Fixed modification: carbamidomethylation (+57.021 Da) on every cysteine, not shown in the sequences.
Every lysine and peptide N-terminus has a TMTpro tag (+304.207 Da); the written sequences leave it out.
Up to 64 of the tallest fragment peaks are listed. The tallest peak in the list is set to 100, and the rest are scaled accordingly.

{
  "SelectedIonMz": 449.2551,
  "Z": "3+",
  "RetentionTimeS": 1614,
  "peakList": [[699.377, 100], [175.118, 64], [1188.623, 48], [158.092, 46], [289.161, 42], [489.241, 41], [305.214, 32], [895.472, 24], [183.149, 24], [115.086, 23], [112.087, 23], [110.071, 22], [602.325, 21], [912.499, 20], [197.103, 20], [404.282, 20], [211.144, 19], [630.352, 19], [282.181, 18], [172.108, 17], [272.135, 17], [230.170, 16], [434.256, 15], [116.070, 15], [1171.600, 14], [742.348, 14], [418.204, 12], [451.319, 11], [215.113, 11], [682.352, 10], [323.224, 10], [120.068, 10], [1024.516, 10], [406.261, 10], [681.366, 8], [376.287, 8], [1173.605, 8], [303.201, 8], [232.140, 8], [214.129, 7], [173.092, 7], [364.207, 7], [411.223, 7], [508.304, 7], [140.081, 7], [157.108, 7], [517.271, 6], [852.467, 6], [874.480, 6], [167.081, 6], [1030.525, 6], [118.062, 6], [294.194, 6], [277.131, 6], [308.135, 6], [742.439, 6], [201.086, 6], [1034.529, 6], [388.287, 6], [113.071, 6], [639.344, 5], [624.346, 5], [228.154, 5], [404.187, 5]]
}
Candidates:
1) EGRPLAEGGR [very high, 99%]
Precursor mass error: +0.0 ppm | Bond coverage: 8 of 9 | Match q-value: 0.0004 | From protein: Transcription factor SOX-9 (Sox9, Q04887) | Protein positions: 255-264 | Measured neutral mass: 1344.743 Da | Residues whose order the peaks leave open: G2-R3
Matched peaks: [(112.087, "immonium R-NH3"), (157.108, "y1-H2O"), (158.092, "y1-NH3"), (173.092, "AE-CO internal"), (175.118, "y1"), (183.149, "PL-CO internal"), (201.086, "AE internal"), (211.144, "PL internal"), (214.129, "y2-H2O"), (215.113, "y2-NH3"), (232.140, "y2"), (272.135, "y3-NH3"), (282.181, "PLA internal"), (289.161, "y3"), (305.214, "intact tag"), (364.207, "b4-NH3++"), (406.261, "a1"), (411.223, "PLAE internal"), (418.204, "y4"), (434.256, "b1"), (489.241, "y5"), (602.325, "y6"), (630.352, "b3-NH3"), (681.366, "y7-H2O"), (682.352, "y7-NH3"), (699.377, "y7"), (895.472, "y9-NH3"), (912.499, "y9")]

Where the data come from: Taxon: Mus musculus. The sample: material: chondrocytes; extract: total protein (unenriched); fraction: 03. Enzymatic digestion was performed using trypsin. Instrument for these spectra: Orbitrap Fusion Lumos.